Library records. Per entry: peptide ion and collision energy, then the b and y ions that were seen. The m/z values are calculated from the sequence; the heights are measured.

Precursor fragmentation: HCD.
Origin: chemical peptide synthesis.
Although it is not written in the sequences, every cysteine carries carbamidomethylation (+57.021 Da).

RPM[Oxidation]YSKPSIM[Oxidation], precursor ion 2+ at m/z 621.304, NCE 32
BEGIN PEAKS
#1 166.0532[704] <y1>
#2 254.1611[73] <b2>
#3 279.1373[393] <y2>
#4 366.1693[66] <y3>
#5 438.7234[214] <b7 2+>
#6 463.2221[765] <y4>
#7 482.2395[277] <b8 2+>
#8 538.7815[629] <b9 2+>
#9 564.2599[60] <b4>
#10 651.2919[276] <b5>
#11 779.3868[1000] <b6>
#12 1076.5558[136] <b9>
END PEAKS

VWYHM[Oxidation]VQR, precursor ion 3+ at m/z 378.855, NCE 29
BEGIN PEAKS
#1 175.1190[234] <y1>
#2 286.1550[113] <b2>
#3 303.1775[136] <y2>
#4 343.6738[1000] <y5 2+>
#5 402.2459[373] <y3>
#6 416.6942[26] <b6 2+>
#7 425.2054[434] <y6 2+>
#8 518.2451[130] <y7 2+>
#9 549.2814[526] <y4>
#10 686.3403[399] <y5>
#11 849.4036[128] <y6>
END PEAKS

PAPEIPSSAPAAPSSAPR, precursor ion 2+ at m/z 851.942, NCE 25
BEGIN PEAKS
#1 169.0972[65] <b2>
#2 175.1190[18] <y1>
#3 266.1499[22] <b3>
#4 272.1717[25] <y2>
#5 343.2088[13] <y3>
#6 395.1925[247] <b4>
#7 430.2408[13] <y4>
#8 508.2766[529] <b5>
#9 598.3069[108] <y13 2+>
#10 605.3293[12] <b6>
#11 614.3256[76] <y6>
#12 654.8489[66] <y14 2+>
#13 685.3628[23] <y7>
#14 692.3614[16] <b7>
#15 767.8966[677] <y16 2+>
#16 779.3934[25] <b8>
#17 803.4152[50] <y17 2+>
#18 850.4305[81] <b9>
#19 853.4526[261] <y9>
#20 924.4897[56] <y10>
#21 1011.5218[29] <y11>
#22 1018.5204[15] <b11>
#23 1089.5575[27] <b12>
#24 1098.5538[45] <y12>
#25 1195.6066[1000] <y13>
#26 1308.6907[41] <y14>
#27 1437.7333[12] <y15>
#28 1534.7860[22] <y16>
END PEAKS

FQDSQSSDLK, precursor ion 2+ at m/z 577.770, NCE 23
BEGIN PEAKS
#1 147.1128[70] <y1>
#2 260.1969[168] <y2>
#3 276.1343[740] <b2>
#4 375.2238[20] <y3>
#5 391.1612[153] <b3>
#6 462.2558[42] <y4>
#7 478.1932[47] <b4>
#8 504.2356[188] <y9 2+>
#9 549.2878[134] <y5>
#10 606.2518[38] <b5>
#11 677.3464[65] <y6>
#12 764.3785[189] <y7>
#13 879.4054[1000] <y8>
#14 895.3428[74] <b8>
#15 1007.4640[32] <y9>
#16 1008.4269[29] <b9>
END PEAKS

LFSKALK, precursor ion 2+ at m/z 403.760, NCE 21
BEGIN PEAKS
#1 147.1128[89] <y1>
#2 260.1969[15] <y2>
#3 261.1598[252] <b2>
#4 273.6841[10] <y5 2+>
#5 330.7076[3] <b6 2+>
#6 331.2340[42] <y3>
#7 347.2183[153] <y6 2+>
#8 348.1918[14] <b3>
#9 459.3289[27] <y4>
#10 476.2867[9] <b4>
#11 546.3610[1000] <y5>
#12 660.4079[80] <b6>
#13 693.4294[464] <y6>
END PEAKS

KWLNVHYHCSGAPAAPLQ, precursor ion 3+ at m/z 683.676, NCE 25
BEGIN PEAKS
#1 147.0764[714] <y1>
#2 260.1605[95] <y2>
#3 357.2133[728] <y3>
#4 428.2504[62] <y4>
#5 596.3402[33] <y6>
#6 619.7980[9] <b9 2+>
#7 641.3770[12] <b5>
#8 663.3140[21] <b10 2+>
#9 691.8248[16] <b11 2+>
#10 727.3433[223] <b12 2+>
#11 775.8697[33] <b13 2+>
#12 811.3806[222] <y15 2+>
#13 811.3882[222] <b14 2+>
#14 846.9068[1000] <b15 2+>
#15 895.4332[43] <b16 2+>
#16 951.9752[160] <b17 2+>
END PEAKS

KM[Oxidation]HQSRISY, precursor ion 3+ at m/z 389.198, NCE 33
BEGIN PEAKS
#1 182.0812[1000] <y1>
#2 207.1019[150] <b3 2+>
#3 269.1132[444] <y2>
#4 392.6978[108] <b6 2+>
#5 413.1966[176] <b3>
#6 445.7276[322] <y7 2+>
#7 492.7558[74] <b8 2+>
#8 538.2984[187] <y4>
#9 625.3304[872] <y5>
#10 753.3890[754] <y6>
END PEAKS